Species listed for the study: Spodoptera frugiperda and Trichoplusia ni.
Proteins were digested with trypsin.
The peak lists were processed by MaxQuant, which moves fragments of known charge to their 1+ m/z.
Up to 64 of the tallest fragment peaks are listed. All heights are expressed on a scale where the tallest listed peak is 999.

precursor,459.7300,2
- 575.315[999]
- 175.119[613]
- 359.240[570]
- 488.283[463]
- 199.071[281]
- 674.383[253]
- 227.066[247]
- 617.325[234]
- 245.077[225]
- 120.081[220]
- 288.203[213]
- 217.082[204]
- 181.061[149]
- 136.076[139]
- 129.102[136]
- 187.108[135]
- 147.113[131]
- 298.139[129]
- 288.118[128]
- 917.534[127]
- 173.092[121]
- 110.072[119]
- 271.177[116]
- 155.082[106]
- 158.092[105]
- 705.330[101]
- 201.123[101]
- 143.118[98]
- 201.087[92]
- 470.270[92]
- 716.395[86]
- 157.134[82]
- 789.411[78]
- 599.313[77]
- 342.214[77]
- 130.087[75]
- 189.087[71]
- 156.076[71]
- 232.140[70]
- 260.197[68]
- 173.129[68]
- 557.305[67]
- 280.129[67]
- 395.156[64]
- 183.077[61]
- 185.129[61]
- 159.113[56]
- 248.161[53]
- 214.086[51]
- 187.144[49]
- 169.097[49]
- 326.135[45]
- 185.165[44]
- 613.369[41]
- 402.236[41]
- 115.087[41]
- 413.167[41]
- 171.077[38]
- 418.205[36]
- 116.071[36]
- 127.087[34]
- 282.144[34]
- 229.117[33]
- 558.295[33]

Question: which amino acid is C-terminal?
It is arginine (R).

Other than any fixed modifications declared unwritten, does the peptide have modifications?
Nope.

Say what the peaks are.
y1: 175.119
y2: 288.203
y3: 359.240
y4: 488.283
y5: 575.315
y6: 674.383
y7: 789.411
b2: 245.077
y1-NH3: 158.092
y2-NH3: 271.177
y3-NH3: 342.214
y4-H2O: 470.270
y5-H2O: 557.305
b2-H2O: 227.066
b3-H2O: 326.135
b4-H2O: 413.167
a2: 217.082
int. AI-CO: 157.134
int. VS-CO: 159.113
int. VS-H2O: 169.097
int. EA-CO: 173.092
int. EA-H2O: 183.077
int. AI: 185.129
int. VS: 187.108
int. EA: 201.087
int. SEA: 288.118

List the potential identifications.
EDVSEAIR
Est. probability: 99%
Close rivals: none in contention

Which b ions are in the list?
b2.

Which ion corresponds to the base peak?
At m/z 575.315: y5, corresponding to the last 5 residues (SEAIR), charge 1+.

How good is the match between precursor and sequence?
The theoretical m/z is 459.7300, which gives an error of 0.0 ppm.